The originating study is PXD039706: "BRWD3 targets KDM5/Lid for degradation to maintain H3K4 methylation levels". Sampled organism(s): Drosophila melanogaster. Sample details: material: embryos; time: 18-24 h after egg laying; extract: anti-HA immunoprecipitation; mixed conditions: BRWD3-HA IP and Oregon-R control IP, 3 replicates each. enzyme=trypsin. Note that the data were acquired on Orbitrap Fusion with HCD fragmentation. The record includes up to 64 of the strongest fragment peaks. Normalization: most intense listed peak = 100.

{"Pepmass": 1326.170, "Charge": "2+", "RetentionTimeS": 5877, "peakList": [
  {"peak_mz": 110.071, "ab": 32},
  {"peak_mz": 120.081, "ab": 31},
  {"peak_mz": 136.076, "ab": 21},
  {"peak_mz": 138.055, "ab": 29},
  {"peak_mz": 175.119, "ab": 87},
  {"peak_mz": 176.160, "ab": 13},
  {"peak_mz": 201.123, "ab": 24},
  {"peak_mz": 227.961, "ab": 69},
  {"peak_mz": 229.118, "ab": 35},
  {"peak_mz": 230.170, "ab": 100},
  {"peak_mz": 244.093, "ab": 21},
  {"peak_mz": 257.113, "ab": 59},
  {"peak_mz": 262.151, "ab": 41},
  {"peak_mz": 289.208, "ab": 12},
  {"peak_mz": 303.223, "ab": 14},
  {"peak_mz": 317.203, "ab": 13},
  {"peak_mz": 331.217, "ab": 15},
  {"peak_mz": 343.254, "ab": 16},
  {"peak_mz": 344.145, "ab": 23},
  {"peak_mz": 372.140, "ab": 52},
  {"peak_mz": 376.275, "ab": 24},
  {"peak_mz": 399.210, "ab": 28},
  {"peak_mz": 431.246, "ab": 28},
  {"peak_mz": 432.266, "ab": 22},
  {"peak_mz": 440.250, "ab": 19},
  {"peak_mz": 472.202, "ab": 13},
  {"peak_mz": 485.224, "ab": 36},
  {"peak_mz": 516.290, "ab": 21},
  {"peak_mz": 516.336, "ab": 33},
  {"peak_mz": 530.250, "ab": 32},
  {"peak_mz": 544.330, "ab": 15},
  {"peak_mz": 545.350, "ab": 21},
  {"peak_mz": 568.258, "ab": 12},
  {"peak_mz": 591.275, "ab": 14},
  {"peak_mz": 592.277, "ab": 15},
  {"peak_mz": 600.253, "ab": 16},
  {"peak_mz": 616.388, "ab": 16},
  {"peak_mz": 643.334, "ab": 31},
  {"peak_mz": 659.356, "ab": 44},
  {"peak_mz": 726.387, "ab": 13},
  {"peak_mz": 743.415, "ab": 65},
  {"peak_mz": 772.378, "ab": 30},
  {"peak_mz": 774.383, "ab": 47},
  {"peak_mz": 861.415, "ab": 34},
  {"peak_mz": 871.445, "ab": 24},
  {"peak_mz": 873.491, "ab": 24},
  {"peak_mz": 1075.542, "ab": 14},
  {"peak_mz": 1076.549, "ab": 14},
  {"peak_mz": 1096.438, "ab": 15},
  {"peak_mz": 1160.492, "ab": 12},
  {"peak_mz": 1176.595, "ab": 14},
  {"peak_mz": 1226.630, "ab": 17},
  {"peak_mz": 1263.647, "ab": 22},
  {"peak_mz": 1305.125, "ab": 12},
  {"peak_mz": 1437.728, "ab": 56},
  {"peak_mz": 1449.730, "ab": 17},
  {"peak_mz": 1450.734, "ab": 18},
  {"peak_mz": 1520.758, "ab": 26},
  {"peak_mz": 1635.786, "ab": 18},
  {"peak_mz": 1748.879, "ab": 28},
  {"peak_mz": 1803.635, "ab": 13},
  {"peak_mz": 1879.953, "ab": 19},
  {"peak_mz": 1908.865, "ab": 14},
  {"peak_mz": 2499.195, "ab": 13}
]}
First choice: [TMT6plex]-SNLDDSITQWSGFLDQVQNVR, very strong
Chemical formula: C112[13C]4H180N31[15N]O39 | Calculated monoisotopic mass: 2650.3190 Da | Matched intensity: 34% | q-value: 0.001 | Organism: Drosophila melanogaster | Measured neutral mass: 2650.325 Da | Residues whose order the peaks leave open: I7-T8, Q9-D15, Q16-V17, Q18-V20
What each peak is:
- imm. F, 120.081
- y1, 175.119
- cleaved tag, 230.170
- a1, 289.208
- b1, 317.203
- internal LDD, 344.145
- b2, 431.246
- y4, 516.290
- a3, 516.336
- b3, 544.330
- b4, 659.356
- y6-NH3, 726.387
- y6, 743.415
- b5, 774.383
- b6, 861.415
- b8, 1075.542
- b8 isotope, 1076.549